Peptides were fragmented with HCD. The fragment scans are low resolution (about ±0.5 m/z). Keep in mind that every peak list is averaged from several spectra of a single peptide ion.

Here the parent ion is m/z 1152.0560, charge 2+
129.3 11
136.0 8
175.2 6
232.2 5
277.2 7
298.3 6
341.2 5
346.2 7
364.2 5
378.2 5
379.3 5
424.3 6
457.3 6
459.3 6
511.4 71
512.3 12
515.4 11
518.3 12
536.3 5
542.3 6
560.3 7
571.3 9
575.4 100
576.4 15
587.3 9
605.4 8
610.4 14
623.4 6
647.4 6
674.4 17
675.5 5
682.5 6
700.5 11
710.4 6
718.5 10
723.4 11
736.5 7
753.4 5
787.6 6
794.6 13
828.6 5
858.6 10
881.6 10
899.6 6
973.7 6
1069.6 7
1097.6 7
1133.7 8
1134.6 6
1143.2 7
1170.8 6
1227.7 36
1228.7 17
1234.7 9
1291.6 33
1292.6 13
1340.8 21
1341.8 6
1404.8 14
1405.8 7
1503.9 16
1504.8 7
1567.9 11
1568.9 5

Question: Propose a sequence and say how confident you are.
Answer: SATFESLYLGTC(cam)DALVPVM(ox)GR
Estimated probability: 99%

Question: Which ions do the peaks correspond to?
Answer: y1 175.2 | y5 575.4 | y6 674.4 | y7 787.6 | y8 858.6 | y9 973.7 | y10 1133.7 | y11 1234.7 | y12 1291.6 | y13 1404.8 | y14 1567.9 | b5 536.3 | b6 623.4 | b7 736.5 | b8 899.6 | b10 1069.6 | b11 1170.8 | b5-H2O 518.3 | b6-H2O 605.4 | b7-H2O 718.5 | b8-H2O 881.6 | prec-H2O^2 1143.2 | immonium Y 136.0 | y5 isotope 576.4 | y6 isotope 675.5 | y10 isotope 1134.6 | y12 isotope 1292.6 | y13 isotope 1405.8 | y14 isotope 1568.9

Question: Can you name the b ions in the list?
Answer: b5, b6, b7, b8, b10 and b11.

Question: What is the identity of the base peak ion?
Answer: m/z 575.4 represents y5, namely the last 5 residues (PVMGR), charge 1+.